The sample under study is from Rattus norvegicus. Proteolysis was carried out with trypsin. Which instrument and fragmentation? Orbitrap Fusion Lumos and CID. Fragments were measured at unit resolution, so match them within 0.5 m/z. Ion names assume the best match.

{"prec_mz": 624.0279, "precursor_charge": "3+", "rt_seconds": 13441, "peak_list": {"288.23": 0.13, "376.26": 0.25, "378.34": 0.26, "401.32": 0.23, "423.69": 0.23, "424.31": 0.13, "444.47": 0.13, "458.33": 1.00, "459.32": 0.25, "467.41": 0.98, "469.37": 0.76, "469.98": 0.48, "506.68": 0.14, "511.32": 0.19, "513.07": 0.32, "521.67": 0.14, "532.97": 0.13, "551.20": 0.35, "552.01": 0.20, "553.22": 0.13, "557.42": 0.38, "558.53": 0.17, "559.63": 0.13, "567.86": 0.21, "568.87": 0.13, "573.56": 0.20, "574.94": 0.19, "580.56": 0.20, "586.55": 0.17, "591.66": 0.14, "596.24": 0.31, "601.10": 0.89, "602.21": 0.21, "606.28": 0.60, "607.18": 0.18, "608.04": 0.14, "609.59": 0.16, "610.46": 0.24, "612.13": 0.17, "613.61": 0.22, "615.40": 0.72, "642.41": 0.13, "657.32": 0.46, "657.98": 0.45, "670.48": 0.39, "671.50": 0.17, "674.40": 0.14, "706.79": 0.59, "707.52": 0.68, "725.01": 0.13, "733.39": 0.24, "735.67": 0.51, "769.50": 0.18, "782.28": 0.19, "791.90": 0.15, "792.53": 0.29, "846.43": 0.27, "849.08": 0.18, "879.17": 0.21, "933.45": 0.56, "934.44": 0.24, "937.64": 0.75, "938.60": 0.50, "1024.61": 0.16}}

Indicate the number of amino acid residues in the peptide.
The peptide has 16 residues.

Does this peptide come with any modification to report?
Yes. On the peptide: a TMT 6/10/11-plex tag on the N-terminus and carbamidomethylation on C5.

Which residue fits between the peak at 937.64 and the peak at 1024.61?
The observed gap, 86.97, agrees with the residue mass of serine (S), 87.03.

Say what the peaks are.
288.23 y2
401.32 y3
458.33 y4
557.42 y5
670.48 y6
769.50 y7
937.64 y9
469.37 y9²⁺
1024.61 y10
513.07 y10²⁺
733.39 b5
846.43 b6
933.45 b7
551.20 b9²⁺
601.10 b10²⁺
657.32 b11²⁺
706.79 b12²⁺
735.67 b13²⁺
791.90 b14²⁺
459.32 y4+i
558.53 y5+i
671.50 y6+i
934.44 b7+i
938.60 y9+i

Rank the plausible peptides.
- (tmt)-NAGTC(cam)LSPAVIVGLLR (0.99)

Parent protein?
D-3-phosphoglycerate dehydrogenase (Phgdh, O08651), residues 365 to 380.

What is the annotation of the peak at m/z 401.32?
m/z 401.32 is assigned as y3, that is, the last 3 residues (LLR), charge 1+.